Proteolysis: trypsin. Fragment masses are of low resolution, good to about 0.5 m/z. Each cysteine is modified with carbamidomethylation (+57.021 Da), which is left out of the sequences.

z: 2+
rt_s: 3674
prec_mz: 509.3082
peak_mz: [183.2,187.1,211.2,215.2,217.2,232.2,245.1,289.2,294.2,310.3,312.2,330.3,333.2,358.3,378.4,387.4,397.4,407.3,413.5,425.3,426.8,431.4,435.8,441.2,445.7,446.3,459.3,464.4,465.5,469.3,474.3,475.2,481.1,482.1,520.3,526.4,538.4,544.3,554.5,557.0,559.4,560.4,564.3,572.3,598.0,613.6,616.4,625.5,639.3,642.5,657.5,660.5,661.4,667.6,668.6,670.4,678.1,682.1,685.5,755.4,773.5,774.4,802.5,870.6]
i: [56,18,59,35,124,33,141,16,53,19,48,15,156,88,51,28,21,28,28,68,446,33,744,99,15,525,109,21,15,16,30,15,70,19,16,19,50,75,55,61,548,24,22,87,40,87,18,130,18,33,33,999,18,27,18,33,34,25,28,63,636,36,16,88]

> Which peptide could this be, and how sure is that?
FPLTLITGR [firm]

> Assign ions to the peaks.
y2 at 232.2; y3 at 333.2; y4 at 446.3; y5 at 559.4; y6 at 660.5; y7 at 773.5; y7++ at 387.4; y8 at 870.6; y8++ at 435.8; b2 at 245.1; b3 at 358.3; b4 at 459.3; b5 at 572.3; b6 at 685.5; y2-NH3 at 215.2; y7-H2O at 755.4; y8-H2O++ at 426.8; b4-H2O at 441.2; b5-H2O at 554.5; a2 at 217.2; a6 at 657.5; y5 iso1 at 560.4; y6 iso1 at 661.4; y7 iso1 at 774.4

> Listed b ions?
b2, b3, b4, b5 and b6.

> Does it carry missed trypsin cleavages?
Count: 0.

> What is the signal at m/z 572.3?
m/z 572.3 is b5: the first 5 residues (FPLTL), charge 1+.